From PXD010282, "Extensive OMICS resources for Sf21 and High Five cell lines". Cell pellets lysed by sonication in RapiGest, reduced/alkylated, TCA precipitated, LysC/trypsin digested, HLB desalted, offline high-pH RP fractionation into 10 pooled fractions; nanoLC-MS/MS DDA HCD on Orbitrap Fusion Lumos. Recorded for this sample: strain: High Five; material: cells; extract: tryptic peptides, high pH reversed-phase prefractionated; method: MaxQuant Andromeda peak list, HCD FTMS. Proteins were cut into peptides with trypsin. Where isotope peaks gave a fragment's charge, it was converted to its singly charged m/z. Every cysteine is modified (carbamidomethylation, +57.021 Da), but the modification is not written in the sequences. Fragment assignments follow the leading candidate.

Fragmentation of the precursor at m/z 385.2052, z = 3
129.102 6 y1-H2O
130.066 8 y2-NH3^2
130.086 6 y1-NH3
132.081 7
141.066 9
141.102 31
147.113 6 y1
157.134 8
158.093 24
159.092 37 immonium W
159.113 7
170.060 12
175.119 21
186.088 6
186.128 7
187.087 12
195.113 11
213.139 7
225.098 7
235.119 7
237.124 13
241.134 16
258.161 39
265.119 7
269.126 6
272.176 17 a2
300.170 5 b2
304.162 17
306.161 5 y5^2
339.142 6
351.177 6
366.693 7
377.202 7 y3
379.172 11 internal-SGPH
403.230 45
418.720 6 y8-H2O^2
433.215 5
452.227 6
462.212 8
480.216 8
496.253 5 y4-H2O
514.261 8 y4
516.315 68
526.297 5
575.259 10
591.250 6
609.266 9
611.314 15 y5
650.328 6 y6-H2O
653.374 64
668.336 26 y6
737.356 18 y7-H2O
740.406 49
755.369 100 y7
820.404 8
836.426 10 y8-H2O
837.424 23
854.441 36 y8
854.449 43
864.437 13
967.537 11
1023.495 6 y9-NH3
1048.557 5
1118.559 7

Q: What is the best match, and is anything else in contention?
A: IWVSGPHTEK
Probability correct: 99%